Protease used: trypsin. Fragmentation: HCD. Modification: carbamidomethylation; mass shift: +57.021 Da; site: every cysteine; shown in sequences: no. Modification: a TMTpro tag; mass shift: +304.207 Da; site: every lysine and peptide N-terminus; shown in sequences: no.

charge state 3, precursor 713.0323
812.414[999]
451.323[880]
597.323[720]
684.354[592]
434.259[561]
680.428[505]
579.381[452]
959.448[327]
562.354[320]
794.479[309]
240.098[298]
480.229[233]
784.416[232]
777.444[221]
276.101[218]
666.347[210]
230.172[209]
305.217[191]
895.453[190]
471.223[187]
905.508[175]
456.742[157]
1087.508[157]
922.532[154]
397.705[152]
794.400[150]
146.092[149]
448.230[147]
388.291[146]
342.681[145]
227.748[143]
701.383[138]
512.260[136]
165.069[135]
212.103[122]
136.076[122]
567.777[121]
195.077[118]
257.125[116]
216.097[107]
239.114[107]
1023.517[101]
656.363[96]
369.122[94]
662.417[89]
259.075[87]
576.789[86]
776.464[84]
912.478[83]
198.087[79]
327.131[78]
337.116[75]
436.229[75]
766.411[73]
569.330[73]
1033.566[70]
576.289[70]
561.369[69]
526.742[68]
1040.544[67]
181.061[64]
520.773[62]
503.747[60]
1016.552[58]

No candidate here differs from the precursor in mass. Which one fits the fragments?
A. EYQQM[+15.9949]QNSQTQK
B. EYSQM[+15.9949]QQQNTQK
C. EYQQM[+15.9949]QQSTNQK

The answer is B.

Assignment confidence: 99%
What each peak is:
mz,ion
812.414,b4+
451.323,y1+
597.323,b2+
684.354,b3+
434.259,b1+
680.428,y3+
579.381,y2+
959.448,b5+
562.354,y2-NH3+
794.479,y4+
784.416,a4+
777.444,y4-NH3+
276.101,internal QM[+15.9949]
666.347,b3-H2O+
305.217,intact tag
895.453,b5-CH4SO+
905.508,y5-NH3+
1087.508,b6+
922.532,y5+
794.400,b4-H2O+
136.076,imm. Y
257.125,internal QQ
216.097,internal SQ
1023.517,b6-CH4SO+
656.363,a3+
662.417,y3-H2O+
776.464,y4-H2O+
198.087,internal SQ-H2O
569.330,a2+
1033.566,y6-NH3+
561.369,y2-H2O+